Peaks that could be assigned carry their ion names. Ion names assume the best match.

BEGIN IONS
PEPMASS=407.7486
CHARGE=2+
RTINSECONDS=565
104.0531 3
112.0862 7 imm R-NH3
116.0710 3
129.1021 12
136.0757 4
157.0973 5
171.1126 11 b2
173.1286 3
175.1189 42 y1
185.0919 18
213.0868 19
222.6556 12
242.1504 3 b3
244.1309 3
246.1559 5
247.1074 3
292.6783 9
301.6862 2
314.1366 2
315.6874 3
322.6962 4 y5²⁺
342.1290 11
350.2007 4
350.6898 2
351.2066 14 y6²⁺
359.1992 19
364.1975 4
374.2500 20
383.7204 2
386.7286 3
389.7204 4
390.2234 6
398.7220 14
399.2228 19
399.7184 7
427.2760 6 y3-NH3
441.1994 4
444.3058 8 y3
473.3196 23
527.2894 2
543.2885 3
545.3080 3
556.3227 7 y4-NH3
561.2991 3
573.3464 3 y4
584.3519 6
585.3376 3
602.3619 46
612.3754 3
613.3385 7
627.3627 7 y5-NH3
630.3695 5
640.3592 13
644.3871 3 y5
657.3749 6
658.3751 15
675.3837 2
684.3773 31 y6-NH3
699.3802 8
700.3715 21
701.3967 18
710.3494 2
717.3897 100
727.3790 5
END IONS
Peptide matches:
#1 LGAEIRR, probability 0.99
Mods: none
Molecular formula: C34H63N13O10
Theoretical neutral mass: 813.4821 Da
Precursor neutral mass: 813.483 Da

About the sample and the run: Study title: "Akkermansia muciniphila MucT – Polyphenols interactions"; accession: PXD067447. In terms of species, the sample is from Akkermansia muciniphila ATCC BAA-835. Conditions of this sample: strain: MucT (ATCC BAA-835); material: cells; medium: basal medium; treatment: vehicle control; time: 21 h. Proteolytic enzyme: trypsin. MS2 spectra: HCD, acquired on Orbitrap Exploris 480.